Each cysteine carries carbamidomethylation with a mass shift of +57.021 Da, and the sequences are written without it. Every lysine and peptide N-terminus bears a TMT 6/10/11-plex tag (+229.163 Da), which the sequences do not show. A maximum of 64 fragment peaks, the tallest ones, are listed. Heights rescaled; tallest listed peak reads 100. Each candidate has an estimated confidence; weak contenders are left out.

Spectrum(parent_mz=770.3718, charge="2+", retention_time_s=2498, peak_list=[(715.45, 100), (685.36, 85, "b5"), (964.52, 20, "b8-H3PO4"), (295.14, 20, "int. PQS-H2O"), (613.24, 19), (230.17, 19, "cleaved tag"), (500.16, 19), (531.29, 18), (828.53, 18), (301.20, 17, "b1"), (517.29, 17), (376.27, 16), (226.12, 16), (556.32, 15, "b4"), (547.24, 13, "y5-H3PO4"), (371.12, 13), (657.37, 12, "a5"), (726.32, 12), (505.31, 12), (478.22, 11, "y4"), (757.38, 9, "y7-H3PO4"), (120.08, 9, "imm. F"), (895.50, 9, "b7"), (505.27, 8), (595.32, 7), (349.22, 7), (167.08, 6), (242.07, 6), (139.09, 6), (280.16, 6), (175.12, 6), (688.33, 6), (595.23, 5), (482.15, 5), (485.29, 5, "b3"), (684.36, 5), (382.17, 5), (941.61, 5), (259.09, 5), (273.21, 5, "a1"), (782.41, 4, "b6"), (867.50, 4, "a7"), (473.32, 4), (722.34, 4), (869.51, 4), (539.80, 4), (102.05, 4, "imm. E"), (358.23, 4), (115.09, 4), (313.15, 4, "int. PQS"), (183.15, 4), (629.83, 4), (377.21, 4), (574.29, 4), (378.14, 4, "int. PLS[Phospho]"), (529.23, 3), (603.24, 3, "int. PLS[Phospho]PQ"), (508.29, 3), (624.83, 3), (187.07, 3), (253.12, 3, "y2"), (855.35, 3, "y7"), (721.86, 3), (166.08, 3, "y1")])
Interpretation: APSAEPLS[Phospho]PQSF - 99%
Molecular formula: C63[13C]4H104N14[15N]O24P | Theoretical neutral mass: 1538.7221 Da | Precursor mass error: +4.5 ppm | Intensity explained: 41% | Organism: Danio rerio | Observed mass: 1538.729 Da

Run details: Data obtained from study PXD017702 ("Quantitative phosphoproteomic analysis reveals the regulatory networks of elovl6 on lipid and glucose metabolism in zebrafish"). Taxonomy: Danio rerio. Experimental condition: material: liver; extract: IMAC phosphopeptide enrichment; tmt mix: wild type and elovl6 knockout livers. Proteolysis: trypsin. Spectra from Q Exactive Plus, fragmentation method HCD.